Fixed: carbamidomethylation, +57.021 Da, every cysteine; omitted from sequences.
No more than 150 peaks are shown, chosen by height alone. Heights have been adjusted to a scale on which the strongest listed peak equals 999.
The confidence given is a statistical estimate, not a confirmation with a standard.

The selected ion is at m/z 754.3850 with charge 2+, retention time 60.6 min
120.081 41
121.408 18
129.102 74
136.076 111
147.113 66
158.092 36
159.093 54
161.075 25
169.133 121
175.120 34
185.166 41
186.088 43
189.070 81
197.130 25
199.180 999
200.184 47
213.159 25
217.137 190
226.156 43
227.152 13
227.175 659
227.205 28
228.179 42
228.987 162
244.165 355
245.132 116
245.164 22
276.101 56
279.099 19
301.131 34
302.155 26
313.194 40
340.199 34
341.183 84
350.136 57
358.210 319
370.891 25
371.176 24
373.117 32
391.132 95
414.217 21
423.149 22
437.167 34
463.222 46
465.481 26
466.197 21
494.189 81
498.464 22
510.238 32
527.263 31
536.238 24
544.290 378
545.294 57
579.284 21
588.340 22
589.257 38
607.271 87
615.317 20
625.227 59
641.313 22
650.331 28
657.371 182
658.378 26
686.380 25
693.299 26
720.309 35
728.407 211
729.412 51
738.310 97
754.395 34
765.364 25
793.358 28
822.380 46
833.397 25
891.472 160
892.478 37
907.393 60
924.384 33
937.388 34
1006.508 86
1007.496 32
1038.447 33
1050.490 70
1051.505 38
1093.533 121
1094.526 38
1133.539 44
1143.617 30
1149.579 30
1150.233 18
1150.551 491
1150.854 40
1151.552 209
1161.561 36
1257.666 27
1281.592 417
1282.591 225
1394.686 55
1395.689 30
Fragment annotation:
ion	m/z
y1	147.113
y2	244.165
y4	544.290
y5	657.371
y6	728.407
y7	891.472
y8	1006.508
y9	1093.533
y11	1281.592
y12	1394.686
b2	227.175
b10	1150.551
y1-H2O	129.102
y2-H2O	226.156
y3-H2O	340.199
y3-NH3	341.183
y4-NH3	527.263
y10-NH3	1133.539
b8-H2O	833.397
a2	199.180
internal-MG-CO	161.075
internal-MG	189.070
internal-LM-CO	217.137
internal-LM	245.132
internal-MGS	276.101
internal-DY	279.099
internal-WN	301.131
internal-LMG	302.155
internal-DYA	350.136
internal-IWN	414.217
internal-GSDY	423.149
internal-SDYA	437.167
internal-DYAI	463.222
Imm-Y	136.076
Imm-W	159.093
a2 iso1	200.184
b2 iso1	228.179
y4 iso1	545.294
y5 iso1	658.378
y6 iso1	729.412
y7 iso1	892.478
b10 iso1	1151.552
y11 iso1	1282.591
y12 iso1	1395.689
Leading candidate: ILMGSDYAIWNPK
ID confidence: 0.99
PTMs: none
Monoisotopic mass: 1506.7541 Da
Precursor mass error: +0.9 ppm
Matched intensity: 71%
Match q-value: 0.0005
Observed mass: 1506.755 Da
Residues whose order the peaks leave open: M3-G4

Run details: Experimental condition: organism: Metallosphaera javensis and Candidatus Micrarchaeota ARM-1; material: whole cells; treatment: co-culture with symbiont ARM-1. Cleavage enzyme: trypsin. Instrument and fragmentation method: Orbitrap Exploris 480, HCD.